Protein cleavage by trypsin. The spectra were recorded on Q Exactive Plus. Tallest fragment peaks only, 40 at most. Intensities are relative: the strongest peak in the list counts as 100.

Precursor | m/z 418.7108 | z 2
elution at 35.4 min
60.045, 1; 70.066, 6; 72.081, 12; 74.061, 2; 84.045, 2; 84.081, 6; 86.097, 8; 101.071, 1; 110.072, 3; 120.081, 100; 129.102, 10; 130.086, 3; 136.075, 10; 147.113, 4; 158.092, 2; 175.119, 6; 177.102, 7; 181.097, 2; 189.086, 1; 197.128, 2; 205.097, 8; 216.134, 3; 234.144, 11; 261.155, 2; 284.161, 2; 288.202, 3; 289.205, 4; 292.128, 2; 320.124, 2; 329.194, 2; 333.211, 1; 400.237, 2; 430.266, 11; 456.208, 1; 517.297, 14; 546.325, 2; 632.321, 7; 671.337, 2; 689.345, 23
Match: FGN(+0.98)SPVSK
Certainty: almost certain, 99%
Mods: deamidation on N3
Molecular formula: C37H57N9O13
Monoisotopic mass: 835.4076 Da
Precursor error: -0.6 ppm
Share of listed intensity explained: 81%
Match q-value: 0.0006
Observed mass: 835.407 Da
Peak assignments:
| m/z | ion |
|---|---|
| 60.045 | imm(S) |
| 70.066 | imm(P) |
| 72.081 | imm(V) |
| 84.081 | imm(K-17) |
| 120.081 | imm(F) |
| 129.102 | y1-18 |
| 130.086 | y1-17 |
| 147.113 | y1 |
| 177.102 | a2 |
| 197.128 | PV internal |
| 205.097 | b2 |
| 216.134 | y2-18 |
| 234.144 | y2 |
| 284.161 | SPV internal |
| 292.128 | a3 |
| 320.124 | b3 |
| 333.211 | y3 |
| 430.266 | y4 |
| 517.297 | y5 |
| 632.321 | y6 |
| 671.337 | y7-18 |
| 689.345 | y7 |